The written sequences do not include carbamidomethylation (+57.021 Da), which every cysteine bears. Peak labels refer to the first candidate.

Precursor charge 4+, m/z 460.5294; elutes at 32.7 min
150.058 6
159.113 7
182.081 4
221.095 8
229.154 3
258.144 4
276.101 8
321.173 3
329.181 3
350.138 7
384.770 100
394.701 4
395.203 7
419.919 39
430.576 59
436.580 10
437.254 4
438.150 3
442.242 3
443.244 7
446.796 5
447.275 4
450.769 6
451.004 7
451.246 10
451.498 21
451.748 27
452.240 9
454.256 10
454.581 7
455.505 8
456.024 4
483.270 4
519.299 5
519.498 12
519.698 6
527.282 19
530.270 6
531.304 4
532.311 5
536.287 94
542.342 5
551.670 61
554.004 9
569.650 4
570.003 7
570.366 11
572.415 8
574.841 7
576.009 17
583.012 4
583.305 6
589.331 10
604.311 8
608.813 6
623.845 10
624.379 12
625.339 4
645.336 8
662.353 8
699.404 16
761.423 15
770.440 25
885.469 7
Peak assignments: 572.415: y5, 384.770: y7++ +PV, 542.342: y10++ +LSD, 551.670: y15+++, 536.287: b10++, 570.003: b16+++, 527.282: b10-H2O++, 625.339: b12-H2O++, 159.113: a2, 456.024: p-H2O++++
Candidate sequences:
1. SVTKKPDLSDPVLKAKL, probability 0.90
Calculated monoisotopic mass: 1838.0877 Da; Precursor mass error: +0.4 ppm; Cleavages seen: 5 of 16; Source protein: Cytochrome b6-f complex subunit 4 (petD, P23230); Protein's organism: Chlamydomonas reinhardtii; Order not fixed by the main ion series: S1-V2, T3-D7, L8-D10, P11-V12, L13-K16

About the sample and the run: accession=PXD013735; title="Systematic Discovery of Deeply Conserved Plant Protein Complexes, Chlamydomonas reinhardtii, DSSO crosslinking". Organism(s): Chlamydomonas reinhardtii. Experimental condition: run type: fraction series; strain: UTEX 90; material: whole-cell native extract; treatment: DSSO crosslinking (0.5 mM, 1 hour); extract: size exclusion chromatography fraction of native extract; fraction: SEC fraction 15. Digestion of the proteins employed chymotrypsin. The instrument was Orbitrap Fusion Lumos, and the fragmentation method was CID.